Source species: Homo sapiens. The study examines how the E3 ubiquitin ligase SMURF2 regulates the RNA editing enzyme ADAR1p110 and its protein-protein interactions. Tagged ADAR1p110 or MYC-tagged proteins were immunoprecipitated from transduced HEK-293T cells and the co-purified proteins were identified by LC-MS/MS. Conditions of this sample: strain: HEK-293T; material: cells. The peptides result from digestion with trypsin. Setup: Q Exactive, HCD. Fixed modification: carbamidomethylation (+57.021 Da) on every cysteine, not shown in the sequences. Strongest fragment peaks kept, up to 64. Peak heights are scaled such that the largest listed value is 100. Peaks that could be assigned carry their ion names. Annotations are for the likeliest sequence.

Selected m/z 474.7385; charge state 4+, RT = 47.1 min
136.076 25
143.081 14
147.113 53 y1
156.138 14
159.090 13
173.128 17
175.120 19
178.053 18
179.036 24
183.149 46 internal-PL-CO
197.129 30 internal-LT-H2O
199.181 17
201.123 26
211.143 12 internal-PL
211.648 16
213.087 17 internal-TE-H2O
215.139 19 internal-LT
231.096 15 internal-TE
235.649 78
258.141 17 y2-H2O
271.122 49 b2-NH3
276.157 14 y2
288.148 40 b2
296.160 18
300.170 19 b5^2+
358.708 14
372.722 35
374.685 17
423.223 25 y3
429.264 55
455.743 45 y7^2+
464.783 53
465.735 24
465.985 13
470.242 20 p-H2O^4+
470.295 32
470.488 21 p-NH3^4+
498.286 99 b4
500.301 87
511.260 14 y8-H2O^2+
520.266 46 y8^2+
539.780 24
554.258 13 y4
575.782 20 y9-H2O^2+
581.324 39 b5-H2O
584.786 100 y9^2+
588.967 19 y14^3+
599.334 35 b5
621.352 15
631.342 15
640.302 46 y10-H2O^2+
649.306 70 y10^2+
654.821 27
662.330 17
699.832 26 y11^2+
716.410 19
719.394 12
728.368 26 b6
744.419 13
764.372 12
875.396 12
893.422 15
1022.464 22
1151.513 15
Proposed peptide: MRPLTEEETRVMFEK (prob. 99%)
PTMs: none
Calculated monoisotopic mass: 1894.9281 Da
Intensity explained: 54%
Bonds covered: 11 of 14
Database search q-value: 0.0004
Source protein: 60S ribosome subunit biogenesis protein NIP7 homolog (NIP7, Q9Y221)
Taxon: Homo sapiens